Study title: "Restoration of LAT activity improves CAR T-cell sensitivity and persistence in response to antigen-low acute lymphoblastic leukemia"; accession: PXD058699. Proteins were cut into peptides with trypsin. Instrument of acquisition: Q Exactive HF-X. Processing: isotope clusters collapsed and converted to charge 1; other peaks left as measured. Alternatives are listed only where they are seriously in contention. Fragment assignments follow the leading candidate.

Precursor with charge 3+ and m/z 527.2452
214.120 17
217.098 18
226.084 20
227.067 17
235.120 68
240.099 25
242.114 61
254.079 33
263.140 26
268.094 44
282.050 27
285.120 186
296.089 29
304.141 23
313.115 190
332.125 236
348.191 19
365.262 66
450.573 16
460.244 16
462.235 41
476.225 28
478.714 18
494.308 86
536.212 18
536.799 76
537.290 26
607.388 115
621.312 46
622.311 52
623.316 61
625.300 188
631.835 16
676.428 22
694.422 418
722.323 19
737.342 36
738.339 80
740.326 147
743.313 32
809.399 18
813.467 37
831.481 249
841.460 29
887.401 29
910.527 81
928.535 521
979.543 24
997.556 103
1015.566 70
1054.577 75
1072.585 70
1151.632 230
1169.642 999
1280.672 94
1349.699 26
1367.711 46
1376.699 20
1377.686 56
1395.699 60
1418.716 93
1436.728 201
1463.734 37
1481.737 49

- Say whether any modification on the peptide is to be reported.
  Yes, the peptide has phosphorylation on S2 and a heavy SILAC label on R14.

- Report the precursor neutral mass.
  1578.714 Da = 3 × (m/z − 1.00728).

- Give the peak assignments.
  365.262 (y3); 494.308 (y4); 607.388 (y5); 694.422 (y6); 831.481 (y7); 928.535 (y8); 1015.566 (y9); 1072.585 (y10); 536.799 (y10^2+); 1169.642 (y11); 282.050 (b2); 813.467 (y7-H2O); 910.527 (y8-H2O); 997.556 (y9-H2O); 1054.577 (y10-H2O); 1151.632 (y11-H2O); 1280.672 (y12-H2O); 1367.711 (y13-H3PO4); 313.115 (b3-H3PO4); 235.120 (internal PH); 242.114 (internal PGS); 476.225 (internal PGSPH)

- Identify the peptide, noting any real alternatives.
  NS[Phospho]EPGSPHSLEALR[Label:13C(6)]
Certainty: 99%